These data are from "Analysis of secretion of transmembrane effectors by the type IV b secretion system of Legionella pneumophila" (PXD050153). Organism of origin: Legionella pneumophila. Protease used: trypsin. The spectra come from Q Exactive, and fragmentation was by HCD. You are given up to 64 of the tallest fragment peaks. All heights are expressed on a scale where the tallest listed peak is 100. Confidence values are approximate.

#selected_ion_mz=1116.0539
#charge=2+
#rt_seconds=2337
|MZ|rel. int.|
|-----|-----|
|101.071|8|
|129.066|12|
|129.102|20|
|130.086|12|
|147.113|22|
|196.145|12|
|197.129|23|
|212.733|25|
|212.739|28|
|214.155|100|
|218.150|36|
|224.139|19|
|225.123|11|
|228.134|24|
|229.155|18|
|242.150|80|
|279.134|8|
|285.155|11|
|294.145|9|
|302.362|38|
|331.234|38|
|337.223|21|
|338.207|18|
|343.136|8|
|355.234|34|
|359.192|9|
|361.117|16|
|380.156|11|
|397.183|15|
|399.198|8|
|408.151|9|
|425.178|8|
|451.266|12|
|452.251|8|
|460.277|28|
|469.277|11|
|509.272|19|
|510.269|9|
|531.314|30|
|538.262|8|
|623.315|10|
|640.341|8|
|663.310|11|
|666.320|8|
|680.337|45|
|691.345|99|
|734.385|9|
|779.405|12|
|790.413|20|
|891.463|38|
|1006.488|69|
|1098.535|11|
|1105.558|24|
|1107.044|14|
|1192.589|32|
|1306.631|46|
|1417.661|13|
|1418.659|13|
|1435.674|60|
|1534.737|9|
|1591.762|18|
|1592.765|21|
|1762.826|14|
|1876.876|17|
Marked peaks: y1 +K 147.113, y2 +A 218.150, y3 +L 331.234, y4 +E 460.277, y5 +A 531.314, y6 +C[Carbamidomethyl] 691.345, y7 +V 790.413, y8 +T 891.463, y9 +D 1006.488, y10 +V 1105.558, y11 +S 1192.589, y12 +N 1306.631, y13 +E 1435.674, y14 +V 1534.737, y15 +G 1591.762, y17 +GN 1762.826, y18 +N 1876.876, b2 +QI 242.150, b3 +I 355.234, b4 +N 469.277, b6 +GN 640.341, y1-H2O 129.102, y1-NH3 130.086, y13-H2O 1417.661, y13-NH3 1418.659, b2-H2O 224.139, b2-NH3 225.123, b3-H2O 337.223, b3-NH3 338.207, b4-H2O 451.266, b4-NH3 452.251, b5-NH3 509.272, b6-NH3 623.315, b7-NH3 680.337, b8-NH3 779.405, a1 101.071, a2 214.155, p-H2O 2+ 1107.044, internal IN 228.134, internal ING 285.155, internal NGNG 343.136, internal C[Carbamidomethyl]AE 361.117, internal INGN 399.198, y15 iso1 1592.765
ID: QIINGNGVENSVDTVC[Carbamidomethyl]AELAK
Estimated confidence: 0.99
Modifications: carbamidomethylation on C16; Precursor mass error: +1.5 ppm; Intensity explained: 81%; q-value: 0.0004; Source protein: Tetratricopeptide repeat domain 8 (lpg0765, Q5ZXG6); Organism: Legionella pneumophila; Order not fixed by the main ion series: Q1-I2, G5-N6